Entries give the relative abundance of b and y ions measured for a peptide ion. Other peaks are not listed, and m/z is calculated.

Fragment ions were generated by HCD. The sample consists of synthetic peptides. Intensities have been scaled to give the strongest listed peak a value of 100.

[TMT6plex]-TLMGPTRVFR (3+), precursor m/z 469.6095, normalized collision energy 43
444.302 (100) (b2)
331.218 (95) (b1)
175.119 (62) (y1)
632.364 (33) (b4)
575.342 (31) (b3)
421.256 (21) (y3)
322.187 (17) (y2)
482.263 (7) (y8²⁺)
493.786 (6) (b7²⁺)
416.743 (5) (y7²⁺)
538.805 (5) (y9²⁺)
832.479 (4) (y7)
388.232 (3) (y6²⁺)
289.182 (2) (y4²⁺)
577.357 (2) (y4)
729.417 (2) (b5)
830.464 (2) (b6)
963.519 (2) (y8)
775.457 (1) (y6)
1076.603 (1) (y9)

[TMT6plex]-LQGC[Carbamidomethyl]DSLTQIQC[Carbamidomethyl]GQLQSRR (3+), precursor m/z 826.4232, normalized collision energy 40
803.392 (100) (b5)
890.424 (98) (b6)
175.119 (70) (y1)
837.939 (49) (y14²⁺)
343.254 (46) (b1)
471.313 (46) (b2)
1003.508 (44) (b7)
1004.505 (33) (y8)
1104.556 (26) (b8)
688.365 (25) (b4)
528.334 (24) (b3)
1232.614 (22) (b9)
1003.978 (9) (y17²⁺)
1132.564 (9) (y9)
1152.075 (7) (b18²⁺)
422.741 (6) (y7²⁺)
687.357 (6) (y11²⁺)
844.475 (6) (y7)
1345.698 (6) (b10)
502.756 (5) (y8²⁺)
623.328 (5) (y10²⁺)
737.881 (5) (y12²⁺)
331.220 (4) (y2)
418.252 (4) (y3)
566.786 (4) (y9²⁺)
1068.008 (4) (y18²⁺)
546.311 (3) (y4)
895.452 (3) (y15²⁺)
1245.648 (3) (y10)
1474.754 (3) (y12)
273.659 (2) (y4²⁺)
330.201 (2) (y5²⁺)
394.230 (2) (y6²⁺)
659.395 (2) (y5)

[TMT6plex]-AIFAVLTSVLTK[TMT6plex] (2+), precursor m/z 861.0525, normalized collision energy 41
301.207 (100) (b1)
632.397 (95) (b4)
414.291 (71) (b2)
561.360 (69) (b3)
731.465 (55) (b5)
376.276 (41) (y1)
477.323 (38) (y2)
590.407 (35) (y3)
844.549 (22) (b6)
877.556 (20) (y6)
990.640 (17) (y7)
776.508 (15) (y5)
689.476 (11) (y4)
945.597 (8) (b7)
1089.708 (7) (y8)
1160.745 (6) (y9)
1307.814 (5) (y10)
1032.629 (3) (b8)
1131.698 (2) (b9)

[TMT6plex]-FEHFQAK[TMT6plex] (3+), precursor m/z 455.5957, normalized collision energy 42
506.281 (100) (b2)
376.276 (44) (y1)
447.313 (40) (y2)
377.239 (27) (b1)
643.340 (26) (b3)
322.174 (19) (b3²⁺)
575.371 (14) (y3)
722.440 (5) (y4)
790.409 (2) (b4)

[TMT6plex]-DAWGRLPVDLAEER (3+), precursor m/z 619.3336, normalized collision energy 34
620.338 (100) (b9²⁺)
304.162 (20) (y2)
617.325 (15) (y5)
175.119 (13) (y1)
408.222 (10) (b5²⁺)
776.920 (8) (b12²⁺)
345.197 (5) (b1)
712.398 (4) (b11²⁺)
928.473 (4) (y8)
602.314 (3) (b3)
676.880 (3) (b10²⁺)
732.352 (3) (y6)
756.402 (3) (y13²⁺)
416.234 (2) (b2)
464.764 (2) (b6²⁺)
504.241 (2) (y4)
841.441 (2) (b13²⁺)
562.824 (1) (b8²⁺)
659.335 (1) (b4)
1041.557 (1) (y9)

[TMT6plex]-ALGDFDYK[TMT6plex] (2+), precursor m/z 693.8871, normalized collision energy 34
539.339 (100) (y2)
848.435 (74) (b6)
586.340 (61) (b4)
301.207 (43) (b1)
801.434 (40) (y4)
973.483 (26) (y6)
414.291 (25) (b2)
1086.567 (22) (y7)
376.276 (21) (y1)
654.366 (10) (y3)
471.313 (8) (b3)
733.408 (7) (b5)
916.461 (6) (y5)
1011.498 (5) (b7)

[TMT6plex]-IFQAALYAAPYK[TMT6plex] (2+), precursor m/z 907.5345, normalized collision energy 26
636.392 (100) (y3)
1178.677 (48) (b9)
873.540 (47) (b6)
707.429 (44) (y4)
941.529 (41) (y6)
778.466 (38) (y5)
343.254 (35) (b1)
760.456 (35) (b5)
1036.603 (33) (b7)
1107.640 (32) (b8)
689.418 (28) (b4)
618.381 (27) (b3)
376.276 (20) (y1)
490.323 (19) (b2)
1054.613 (18) (y7)
1125.651 (18) (y8)
1471.815 (17) (y11)
1196.688 (14) (y9)
1324.746 (9) (y10)
1438.793 (4) (b11)
539.339 (2) (y2)

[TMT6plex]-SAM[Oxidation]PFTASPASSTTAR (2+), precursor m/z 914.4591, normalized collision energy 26
1293.643 (100) (y13)
535.283 (97) (y5)
388.239 (40) (b2)
948.474 (30) (y10)
317.202 (29) (b1)
790.405 (28) (y8)
877.437 (27) (y9)
175.119 (26) (y1)
1038.513 (25) (b8)
951.481 (22) (b7)
1049.522 (20) (y11)
880.444 (13) (b6)
779.396 (12) (b5)
1440.679 (10) (y14)
1511.716 (8) (y15)
720.843 (6) (y14²⁺)
246.156 (5) (y2)
1196.591 (5) (y12)
1653.799 (4) (b15)
347.204 (3) (y3)
622.315 (3) (y6)
1206.603 (3) (b10)
1380.667 (3) (b12)

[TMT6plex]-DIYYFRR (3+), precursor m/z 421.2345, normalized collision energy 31
458.281 (100) (b2)
345.197 (82) (b1)
459.253 (77) (y6²⁺)
175.119 (76) (y1)
621.345 (65) (b3)
544.292 (16) (b6²⁺)
784.408 (16) (b4)
478.288 (13) (y3)
641.352 (11) (y4)
402.711 (10) (y5²⁺)
321.180 (9) (y4²⁺)
239.648 (8) (y3²⁺)
931.476 (6) (b5)
804.415 (5) (y5)
331.220 (4) (y2)
166.114 (2) (y2²⁺)

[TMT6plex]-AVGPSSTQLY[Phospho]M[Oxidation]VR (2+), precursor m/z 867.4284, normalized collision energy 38
301.207 (100) (b1)
400.276 (62) (b2)
175.119 (35) (y1)
457.297 (29) (b3)
274.187 (15) (y2)
957.520 (12) (b8)
641.382 (8) (b5)
728.414 (7) (b6)
829.462 (7) (b7)
1070.604 (7) (b9)
1313.634 (3) (b10)
1334.581 (2) (y11)
554.350 (1) (b4)
664.252 (1) (y4)
1460.669 (1) (b11)

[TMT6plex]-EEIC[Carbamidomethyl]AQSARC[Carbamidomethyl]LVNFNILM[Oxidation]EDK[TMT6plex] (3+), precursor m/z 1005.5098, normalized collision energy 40
376.276 (100) (y1)
1011.490 (78) (b15²⁺)
488.255 (62) (b2)
880.935 (32) (b13²⁺)
359.213 (31) (b1)
984.516 (31) (y14²⁺)
761.370 (30) (b4)
960.466 (30) (b6)
601.339 (29) (b3)
832.407 (26) (b5)
491.303 (24) (y2)
620.345 (20) (y3)
954.469 (20) (b14²⁺)
1068.032 (20) (b16²⁺)
823.913 (13) (b12²⁺)
1047.498 (12) (b7)
637.822 (11) (b9²⁺)
1118.535 (10) (b8)
1124.574 (8) (b17²⁺)
717.837 (7) (b10²⁺)
384.194 (4) (y4²⁺)
880.465 (4) (y5)
767.381 (3) (y4)
1274.636 (3) (b9)
734.389 (2) (y10²⁺)

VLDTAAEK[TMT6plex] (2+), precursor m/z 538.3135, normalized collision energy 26
576.355 (100) (y3)
863.467 (60) (y6)
505.318 (56) (y2)
647.393 (45) (y4)
376.276 (33) (y1)
213.160 (30) (b2)
748.440 (28) (y5)
328.187 (24) (b3)
429.234 (14) (b4)
500.271 (14) (b5)
488.779 (8) (y7²⁺)
571.309 (7) (b6)
324.200 (4) (y4²⁺)
374.724 (4) (y5²⁺)
432.237 (4) (y6²⁺)
700.351 (3) (b7)